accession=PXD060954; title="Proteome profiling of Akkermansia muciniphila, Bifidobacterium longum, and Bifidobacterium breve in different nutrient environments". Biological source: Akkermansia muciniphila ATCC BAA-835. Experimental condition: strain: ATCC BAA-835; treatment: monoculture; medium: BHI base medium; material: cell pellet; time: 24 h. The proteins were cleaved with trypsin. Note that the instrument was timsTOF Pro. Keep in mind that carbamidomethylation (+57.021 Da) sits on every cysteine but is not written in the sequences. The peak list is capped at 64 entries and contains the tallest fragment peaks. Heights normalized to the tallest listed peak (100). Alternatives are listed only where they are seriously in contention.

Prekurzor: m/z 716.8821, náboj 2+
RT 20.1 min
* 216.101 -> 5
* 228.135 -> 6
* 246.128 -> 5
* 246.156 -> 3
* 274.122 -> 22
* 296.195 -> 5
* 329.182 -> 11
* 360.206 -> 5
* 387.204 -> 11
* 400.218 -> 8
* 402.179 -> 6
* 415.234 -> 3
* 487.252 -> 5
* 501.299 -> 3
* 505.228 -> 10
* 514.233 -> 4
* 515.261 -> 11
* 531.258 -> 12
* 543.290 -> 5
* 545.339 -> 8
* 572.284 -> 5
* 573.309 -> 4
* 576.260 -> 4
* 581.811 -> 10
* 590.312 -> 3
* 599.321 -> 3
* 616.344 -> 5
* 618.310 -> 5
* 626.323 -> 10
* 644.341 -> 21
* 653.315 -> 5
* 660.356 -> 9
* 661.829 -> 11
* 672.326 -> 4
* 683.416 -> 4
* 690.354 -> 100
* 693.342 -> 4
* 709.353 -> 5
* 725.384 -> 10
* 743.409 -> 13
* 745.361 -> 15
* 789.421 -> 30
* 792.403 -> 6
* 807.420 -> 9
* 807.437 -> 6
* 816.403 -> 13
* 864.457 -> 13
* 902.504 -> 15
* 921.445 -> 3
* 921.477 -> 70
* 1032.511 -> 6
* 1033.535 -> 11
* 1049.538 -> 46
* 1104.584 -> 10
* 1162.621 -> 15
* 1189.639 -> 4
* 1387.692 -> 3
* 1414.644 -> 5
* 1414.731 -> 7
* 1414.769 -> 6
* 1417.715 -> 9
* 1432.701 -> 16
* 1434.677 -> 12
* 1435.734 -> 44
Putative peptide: TNLAMLVPPASYR
Confidence: confident
Monoisotopic mass: 1431.7544 Da
Precursor error: -3.3 ppm
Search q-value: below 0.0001
Source protein: Phosphoenolpyruvate carboxykinase [GTP] (pckG, B2URF0)
Peak identities:
  329.18 b3
  400.22 b4
  415.23 int AMLV
  514.23 b5-17
  531.26 b5
  616.34 a6
  644.34 b6
  690.35 y6
  743.41 b7
  789.42 y7
  902.50 y8
  1033.54 y9
  1104.58 y10
Probably co-isolated: LFDEIAPLCAER (2+, m/z 717.35): b4 505.23, b5 618.31, y6 745.36, y7 816.40